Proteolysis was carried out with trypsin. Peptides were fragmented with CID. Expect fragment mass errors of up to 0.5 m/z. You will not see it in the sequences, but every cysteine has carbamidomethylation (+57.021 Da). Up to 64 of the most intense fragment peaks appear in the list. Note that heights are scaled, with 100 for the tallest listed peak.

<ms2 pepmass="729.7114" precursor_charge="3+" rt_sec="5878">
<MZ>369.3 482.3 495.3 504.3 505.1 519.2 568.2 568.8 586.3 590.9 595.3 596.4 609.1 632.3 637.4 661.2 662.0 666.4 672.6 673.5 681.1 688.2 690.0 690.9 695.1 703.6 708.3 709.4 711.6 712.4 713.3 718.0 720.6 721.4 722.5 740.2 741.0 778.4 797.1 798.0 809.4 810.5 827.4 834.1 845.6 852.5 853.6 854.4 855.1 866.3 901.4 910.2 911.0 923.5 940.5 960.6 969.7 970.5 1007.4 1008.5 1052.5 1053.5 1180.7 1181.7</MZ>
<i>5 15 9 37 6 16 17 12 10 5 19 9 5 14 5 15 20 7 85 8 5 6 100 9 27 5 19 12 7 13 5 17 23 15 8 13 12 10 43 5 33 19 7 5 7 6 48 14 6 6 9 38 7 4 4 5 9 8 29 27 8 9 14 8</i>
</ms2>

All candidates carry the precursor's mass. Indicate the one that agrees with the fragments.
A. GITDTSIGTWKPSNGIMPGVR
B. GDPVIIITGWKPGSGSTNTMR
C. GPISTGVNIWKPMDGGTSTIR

GDPVIIITGWKPGSGSTNTMR, choice B.

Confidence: secure
Annotation: 369.3 b4, 482.3 b5, 495.3 y10-H2O^2+, 504.3 y10^2+, 568.2 y11^2+, 590.9 b11^2+, 595.3 b6, 596.4 b6 M+1, 661.2 y12^2+, 672.6 y19^3+, 690.0 y13^2+, 708.3 b7, 711.6 b14^2+, 740.2 y14^2+ or b15^2+, 797.1 y15^2+, 809.4 b8, 810.5 b8 M+1, 834.1 b17^2+, 853.6 y16^2+, 866.3 b9, 910.2 y9 or y17^2+, 1007.4 y10, 1052.5 b10, 1180.7 b11, 1181.7 b11 M+1